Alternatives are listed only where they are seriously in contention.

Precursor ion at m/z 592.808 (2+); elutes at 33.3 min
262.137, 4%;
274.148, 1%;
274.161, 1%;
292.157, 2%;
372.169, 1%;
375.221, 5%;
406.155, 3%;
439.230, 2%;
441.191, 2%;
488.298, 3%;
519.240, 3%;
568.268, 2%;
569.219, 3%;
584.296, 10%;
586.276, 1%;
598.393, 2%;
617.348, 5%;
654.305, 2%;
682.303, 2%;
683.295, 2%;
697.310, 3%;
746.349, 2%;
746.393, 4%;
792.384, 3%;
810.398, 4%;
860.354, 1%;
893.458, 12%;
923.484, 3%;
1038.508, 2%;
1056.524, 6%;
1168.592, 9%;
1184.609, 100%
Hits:
1. KYFEQ(deam)LIDK (prob. 99%)
Elemental formula: C56H85N11O17
Calculated monoisotopic mass: 1183.6125 Da
Explained intensity: 87%
Bond coverage: 8 of 8
Fragment ions: y2 at 262.137, b2-18 at 274.148, y3 at 375.221, internal-FEQ(deam) at 406.155, b3 at 439.230, y4 at 488.298, internal-FEQ(deam)L at 519.240, b4 at 568.268, internal-YFEQ(deam) at 569.219, precursor-17^2 at 584.296, y5 at 617.348, b5 at 697.310, y6 at 746.393, b6-18 at 792.384, b6 at 810.398, y7 at 893.458, b7 at 923.484, b8 at 1038.508, y8 at 1056.524, precursor at 1184.609

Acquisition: Digestion was done with trypsin.